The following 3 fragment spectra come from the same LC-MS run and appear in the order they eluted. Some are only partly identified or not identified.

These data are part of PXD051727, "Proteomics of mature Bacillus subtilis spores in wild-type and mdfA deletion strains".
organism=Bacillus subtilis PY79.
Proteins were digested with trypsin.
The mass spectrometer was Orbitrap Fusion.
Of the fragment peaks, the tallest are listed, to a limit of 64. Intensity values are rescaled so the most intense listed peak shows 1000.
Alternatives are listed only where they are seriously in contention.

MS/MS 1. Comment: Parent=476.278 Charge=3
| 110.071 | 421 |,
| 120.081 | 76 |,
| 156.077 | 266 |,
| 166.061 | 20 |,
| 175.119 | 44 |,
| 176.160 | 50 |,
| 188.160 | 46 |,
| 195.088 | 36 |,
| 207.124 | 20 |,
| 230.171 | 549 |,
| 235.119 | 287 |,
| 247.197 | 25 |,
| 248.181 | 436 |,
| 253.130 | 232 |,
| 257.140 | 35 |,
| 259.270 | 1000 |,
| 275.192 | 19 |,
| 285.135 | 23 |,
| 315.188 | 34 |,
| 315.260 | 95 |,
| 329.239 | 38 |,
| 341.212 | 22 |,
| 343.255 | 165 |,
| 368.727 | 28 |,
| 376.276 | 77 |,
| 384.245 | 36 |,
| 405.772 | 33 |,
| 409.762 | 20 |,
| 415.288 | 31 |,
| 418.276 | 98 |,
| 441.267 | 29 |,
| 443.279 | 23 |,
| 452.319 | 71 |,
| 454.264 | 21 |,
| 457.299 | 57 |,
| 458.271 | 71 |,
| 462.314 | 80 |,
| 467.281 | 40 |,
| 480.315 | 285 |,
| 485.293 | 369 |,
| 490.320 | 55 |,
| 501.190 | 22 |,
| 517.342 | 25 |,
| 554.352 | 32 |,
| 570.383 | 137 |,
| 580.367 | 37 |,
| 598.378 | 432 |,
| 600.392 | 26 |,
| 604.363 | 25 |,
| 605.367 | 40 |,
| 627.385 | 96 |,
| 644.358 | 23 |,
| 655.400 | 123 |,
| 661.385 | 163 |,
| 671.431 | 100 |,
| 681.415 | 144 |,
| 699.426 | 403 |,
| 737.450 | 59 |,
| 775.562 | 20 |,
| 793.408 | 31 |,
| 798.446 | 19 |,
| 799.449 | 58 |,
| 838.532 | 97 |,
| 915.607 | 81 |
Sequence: [+229.1629]-IHFHGNNK[+229.1629] with an M+2 precursor
Confidence: 99%
Modified residues: a TMT 6/10/11-plex tag on the N-terminus and a TMT 6/10/11-plex tag on K8 | Molecular formula: C59[13C]8H103N17[15N]2O15 | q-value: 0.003 | Order not fixed by the main ion series: none
Identified fragments:
| 110.071 | 421 | <H immonium>,
| 120.081 | 76 | <F immonium>,
| 156.077 | 266 | <none>,
| 166.061 | 20 | <none>,
| 175.119 | 44 | <none>,
| 176.160 | 50 | <none>,
| 188.160 | 46 | <none>,
| 195.088 | 36 | <none>,
| 207.124 | 20 | <none>,
| 230.171 | 549 | <cleaved tag>,
| 235.119 | 287 | <none>,
| 247.197 | 25 | <none>,
| 248.181 | 436 | <none>,
| 253.130 | 232 | <none>,
| 257.140 | 35 | <none>,
| 259.270 | 1000 | <none>,
| 275.192 | 19 | <none>,
| 285.135 | 23 | <none>,
| 315.188 | 34 | <none>,
| 315.260 | 95 | <a1>,
| 329.239 | 38 | <none>,
| 341.212 | 22 | <none>,
| 343.255 | 165 | <b1>,
| 368.727 | 28 | <none>,
| 376.276 | 77 | <y1>,
| 384.245 | 36 | <none>,
| 405.772 | 33 | <none>,
| 409.762 | 20 | <none>,
| 415.288 | 31 | <none>,
| 418.276 | 98 | <none>,
| 441.267 | 29 | <none>,
| 443.279 | 23 | <none>,
| 452.319 | 71 | <a2>,
| 454.264 | 21 | <none>,
| 457.299 | 57 | <none>,
| 458.271 | 71 | <none>,
| 462.314 | 80 | <none>,
| 467.281 | 40 | <none>,
| 480.315 | 285 | <b2>,
| 485.293 | 369 | <none>,
| 490.320 | 55 | <y2>,
| 501.190 | 22 | <none>,
| 517.342 | 25 | <none>,
| 554.352 | 32 | <none>,
| 570.383 | 137 | <none>,
| 580.367 | 37 | <none>,
| 598.378 | 432 | <none>,
| 600.392 | 26 | <none>,
| 604.363 | 25 | <y3>,
| 605.367 | 40 | <y3 13C>,
| 627.385 | 96 | <b3>,
| 644.358 | 23 | <y4-NH3>,
| 655.400 | 123 | <none>,
| 661.385 | 163 | <y4>,
| 671.431 | 100 | <none>,
| 681.415 | 144 | <none>,
| 699.426 | 403 | <none>,
| 737.450 | 59 | <none>,
| 775.562 | 20 | <none>,
| 793.408 | 31 | <none>,
| 798.446 | 19 | <y5>,
| 799.449 | 58 | <y5 13C>,
| 838.532 | 97 | <none>,
| 915.607 | 81 | <none>

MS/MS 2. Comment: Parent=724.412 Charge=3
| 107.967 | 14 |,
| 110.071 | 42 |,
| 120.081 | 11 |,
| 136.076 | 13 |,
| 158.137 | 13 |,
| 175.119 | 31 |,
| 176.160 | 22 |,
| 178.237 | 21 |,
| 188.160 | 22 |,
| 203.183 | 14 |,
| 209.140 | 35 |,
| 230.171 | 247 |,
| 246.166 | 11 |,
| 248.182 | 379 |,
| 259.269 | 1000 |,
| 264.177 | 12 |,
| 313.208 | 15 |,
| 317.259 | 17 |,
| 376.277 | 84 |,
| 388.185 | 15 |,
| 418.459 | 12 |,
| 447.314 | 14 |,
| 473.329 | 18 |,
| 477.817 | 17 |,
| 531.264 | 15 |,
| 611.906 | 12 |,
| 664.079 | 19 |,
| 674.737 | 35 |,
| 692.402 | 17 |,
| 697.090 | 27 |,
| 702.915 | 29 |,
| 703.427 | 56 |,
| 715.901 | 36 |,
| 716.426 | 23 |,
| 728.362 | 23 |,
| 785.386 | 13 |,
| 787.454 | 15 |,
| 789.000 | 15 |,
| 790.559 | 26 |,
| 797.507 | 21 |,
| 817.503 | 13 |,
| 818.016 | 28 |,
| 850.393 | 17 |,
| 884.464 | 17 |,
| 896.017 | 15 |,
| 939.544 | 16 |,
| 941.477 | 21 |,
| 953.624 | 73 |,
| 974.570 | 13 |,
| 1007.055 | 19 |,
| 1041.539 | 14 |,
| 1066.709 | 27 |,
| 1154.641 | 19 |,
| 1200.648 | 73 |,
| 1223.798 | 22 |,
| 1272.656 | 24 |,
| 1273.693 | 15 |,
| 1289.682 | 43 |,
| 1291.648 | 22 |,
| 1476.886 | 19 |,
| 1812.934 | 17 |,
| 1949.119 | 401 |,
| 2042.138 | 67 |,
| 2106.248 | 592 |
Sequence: [+229.1629]-M[+15.9949]C[+57.0215]GPTGVGVLYGK[+229.1629]K[+229.1629] with an M+1 precursor
Confidence: 80%
Not ruled out: another sequence or form - 20%
Identified fragments:
| 107.967 | 14 | <none>,
| 110.071 | 42 | <none>,
| 120.081 | 11 | <none>,
| 136.076 | 13 | <Y immonium>,
| 158.137 | 13 | <none>,
| 175.119 | 31 | <none>,
| 176.160 | 22 | <none>,
| 178.237 | 21 | <none>,
| 188.160 | 22 | <none>,
| 203.183 | 14 | <none>,
| 209.140 | 35 | <none>,
| 230.171 | 247 | <cleaved tag>,
| 246.166 | 11 | <none>,
| 248.182 | 379 | <none>,
| 259.269 | 1000 | <none>,
| 264.177 | 12 | <none>,
| 313.208 | 15 | <none>,
| 317.259 | 17 | <none>,
| 376.277 | 84 | <y1>,
| 388.185 | 15 | <none>,
| 418.459 | 12 | <none>,
| 447.314 | 14 | <none>,
| 473.329 | 18 | <none>,
| 477.817 | 17 | <none>,
| 531.264 | 15 | <none>,
| 611.906 | 12 | <y7^2>,
| 664.079 | 19 | <none>,
| 674.737 | 35 | <none>,
| 692.402 | 17 | <none>,
| 697.090 | 27 | <none>,
| 702.915 | 29 | <none>,
| 703.427 | 56 | <none>,
| 715.901 | 36 | <none>,
| 716.426 | 23 | <none>,
| 728.362 | 23 | <b5-CH4SO>,
| 785.386 | 13 | <b6-CH4SO>,
| 787.454 | 15 | <none>,
| 789.000 | 15 | <y11^2>,
| 790.559 | 26 | <y3>,
| 797.507 | 21 | <none>,
| 817.503 | 13 | <y12^2>,
| 818.016 | 28 | <none>,
| 850.393 | 17 | <none>,
| 884.464 | 17 | <none>,
| 896.017 | 15 | <none>,
| 939.544 | 16 | <none>,
| 941.477 | 21 | <b8-CH4SO>,
| 953.624 | 73 | <y4>,
| 974.570 | 13 | <none>,
| 1007.055 | 19 | <none>,
| 1041.539 | 14 | <none>,
| 1066.709 | 27 | <y5>,
| 1154.641 | 19 | <none>,
| 1200.648 | 73 | <none>,
| 1223.798 | 22 | <none>,
| 1272.656 | 24 | <none>,
| 1273.693 | 15 | <none>,
| 1289.682 | 43 | <none>,
| 1291.648 | 22 | <none>,
| 1476.886 | 19 | <none>,
| 1812.934 | 17 | <none>,
| 1949.119 | 401 | <none>,
| 2042.138 | 67 | <none>,
| 2106.248 | 592 | <none>

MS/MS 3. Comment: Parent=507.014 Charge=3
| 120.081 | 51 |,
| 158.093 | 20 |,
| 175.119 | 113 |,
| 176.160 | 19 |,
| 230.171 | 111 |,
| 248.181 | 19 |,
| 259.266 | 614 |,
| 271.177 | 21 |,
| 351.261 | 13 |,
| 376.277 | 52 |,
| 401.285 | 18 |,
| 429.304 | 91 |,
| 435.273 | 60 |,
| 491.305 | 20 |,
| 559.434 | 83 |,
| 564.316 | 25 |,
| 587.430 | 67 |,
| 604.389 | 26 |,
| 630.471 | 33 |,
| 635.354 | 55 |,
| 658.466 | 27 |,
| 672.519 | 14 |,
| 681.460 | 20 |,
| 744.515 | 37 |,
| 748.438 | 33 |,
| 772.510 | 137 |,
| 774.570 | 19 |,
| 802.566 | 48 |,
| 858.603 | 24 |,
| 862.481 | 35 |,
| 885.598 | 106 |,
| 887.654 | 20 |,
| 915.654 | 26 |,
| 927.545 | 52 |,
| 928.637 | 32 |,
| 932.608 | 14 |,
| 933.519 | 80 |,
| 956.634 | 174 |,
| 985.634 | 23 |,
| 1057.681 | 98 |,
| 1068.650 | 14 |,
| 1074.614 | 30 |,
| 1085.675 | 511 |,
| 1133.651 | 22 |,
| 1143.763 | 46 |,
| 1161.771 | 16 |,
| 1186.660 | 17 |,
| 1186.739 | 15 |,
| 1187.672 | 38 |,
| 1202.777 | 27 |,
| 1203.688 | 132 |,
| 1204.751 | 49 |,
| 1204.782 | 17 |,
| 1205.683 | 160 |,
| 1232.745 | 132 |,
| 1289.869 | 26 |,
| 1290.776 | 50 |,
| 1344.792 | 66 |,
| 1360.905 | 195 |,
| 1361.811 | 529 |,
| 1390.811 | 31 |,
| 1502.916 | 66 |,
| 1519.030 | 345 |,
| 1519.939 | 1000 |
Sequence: [+229.1629]-K[+229.1629]LTILDK[+229.1629] with an M+1 precursor
Confidence: 55%
Not ruled out: another sequence or form - 45%
Identified fragments:
| 120.081 | 51 | <none>,
| 158.093 | 20 | <none>,
| 175.119 | 113 | <none>,
| 176.160 | 19 | <none>,
| 230.171 | 111 | <cleaved tag>,
| 248.181 | 19 | <none>,
| 259.266 | 614 | <none>,
| 271.177 | 21 | <none>,
| 351.261 | 13 | <none>,
| 376.277 | 52 | <y1>,
| 401.285 | 18 | <b3^2>,
| 429.304 | 91 | <none>,
| 435.273 | 60 | <none>,
| 491.305 | 20 | <y2>,
| 559.434 | 83 | <a1>,
| 564.316 | 25 | <none>,
| 587.430 | 67 | <b1>,
| 604.389 | 26 | <y3>,
| 630.471 | 33 | <none>,
| 635.354 | 55 | <none>,
| 658.466 | 27 | <none>,
| 672.519 | 14 | <a2>,
| 681.460 | 20 | <none>,
| 744.515 | 37 | <none>,
| 748.438 | 33 | <none>,
| 772.510 | 137 | <none>,
| 774.570 | 19 | <none>,
| 802.566 | 48 | <none>,
| 858.603 | 24 | <none>,
| 862.481 | 35 | <none>,
| 885.598 | 106 | <none>,
| 887.654 | 20 | <none>,
| 915.654 | 26 | <none>,
| 927.545 | 52 | <none>,
| 928.637 | 32 | <none>,
| 932.608 | 14 | <none>,
| 933.519 | 80 | <none>,
| 956.634 | 174 | <none>,
| 985.634 | 23 | <none>,
| 1057.681 | 98 | <none>,
| 1068.650 | 14 | <none>,
| 1074.614 | 30 | <none>,
| 1085.675 | 511 | <none>,
| 1133.651 | 22 | <none>,
| 1143.763 | 46 | <none>,
| 1161.771 | 16 | <none>,
| 1186.660 | 17 | <none>,
| 1186.739 | 15 | <none>,
| 1187.672 | 38 | <none>,
| 1202.777 | 27 | <none>,
| 1203.688 | 132 | <none>,
| 1204.751 | 49 | <none>,
| 1204.782 | 17 | <none>,
| 1205.683 | 160 | <none>,
| 1232.745 | 132 | <none>,
| 1289.869 | 26 | <none>,
| 1290.776 | 50 | <none>,
| 1344.792 | 66 | <none>,
| 1360.905 | 195 | <none>,
| 1361.811 | 529 | <none>,
| 1390.811 | 31 | <none>,
| 1502.916 | 66 | <none>,
| 1519.030 | 345 | <none>,
| 1519.939 | 1000 | <none>